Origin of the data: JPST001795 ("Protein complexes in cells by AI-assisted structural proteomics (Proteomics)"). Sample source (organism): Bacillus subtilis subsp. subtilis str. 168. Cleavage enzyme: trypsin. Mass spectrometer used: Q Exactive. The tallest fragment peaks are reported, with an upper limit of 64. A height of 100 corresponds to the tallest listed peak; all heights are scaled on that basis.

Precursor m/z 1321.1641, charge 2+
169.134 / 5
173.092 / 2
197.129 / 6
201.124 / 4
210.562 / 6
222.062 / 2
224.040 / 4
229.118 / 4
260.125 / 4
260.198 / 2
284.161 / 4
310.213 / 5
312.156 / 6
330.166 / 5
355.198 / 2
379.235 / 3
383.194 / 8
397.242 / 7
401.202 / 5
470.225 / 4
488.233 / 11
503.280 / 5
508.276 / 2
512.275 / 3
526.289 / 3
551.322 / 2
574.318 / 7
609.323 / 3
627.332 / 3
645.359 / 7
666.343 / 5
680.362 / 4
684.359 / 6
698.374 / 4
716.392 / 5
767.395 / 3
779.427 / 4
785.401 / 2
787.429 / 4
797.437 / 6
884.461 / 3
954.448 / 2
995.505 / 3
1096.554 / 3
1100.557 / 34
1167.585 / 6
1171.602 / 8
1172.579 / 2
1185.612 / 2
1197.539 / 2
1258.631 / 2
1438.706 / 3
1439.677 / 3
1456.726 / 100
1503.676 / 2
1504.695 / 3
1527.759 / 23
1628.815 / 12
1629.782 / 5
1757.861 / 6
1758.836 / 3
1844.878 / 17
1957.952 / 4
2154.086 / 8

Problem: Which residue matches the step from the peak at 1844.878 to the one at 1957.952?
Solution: The spacing comes out at 113.074. That corresponds to leucine or isoleucine (L/I), residue mass 113.084.

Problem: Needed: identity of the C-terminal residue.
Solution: Lysine [K].

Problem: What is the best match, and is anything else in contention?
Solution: DITASPVLSETAPTSAPSEAAAANEIK
Conf.: 99%

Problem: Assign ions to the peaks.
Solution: 169.13 (PV-CO internal) | 173.09 (TA internal) | 197.13 (PV internal) | 201.12 (a_2) | 229.12 (b_2) | 260.13 (TAS internal) | 260.20 (y_2) | 284.16 (SPV internal) | 310.21 (PVL internal) | 312.16 (b_3-H2O) | 330.17 (b_3) | 355.20 (ASPV internal) | 383.19 (b_4-H2O) | 397.24 (SPVL internal) | 401.20 (b_4) | 470.23 (b_5-H2O) | 488.23 (b_5) | 503.28 (y_4) | 526.29 (PVLSE internal) | 574.32 (y_5) | 627.33 (PVLSET internal) | 645.36 (y_6) | 666.34 (b_7-H2O) | 684.36 (b_7) | 698.37 (y_7-H2O) | 716.39 (y_7) | 779.43 (b_8-H2O) | 787.43 (y_8) | 797.44 (b_8) | 884.46 (b_9) | 995.51 (b_10-H2O) | 1096.55 (b_11-H2O) | 1100.56 (y_11) | 1167.59 (b_12-H2O) | 1171.60 (y_12) | 1185.61 (b_12) | 1258.63 (y_13) | 1438.71 (y_15-H2O) | 1439.68 (y_15-NH3) | 1456.73 (y_15) | 1527.76 (y_16) | 1628.82 (y_17) | 1757.86 (y_18) | 1844.88 (y_19) | 1957.95 (y_20) | 2154.09 (y_22)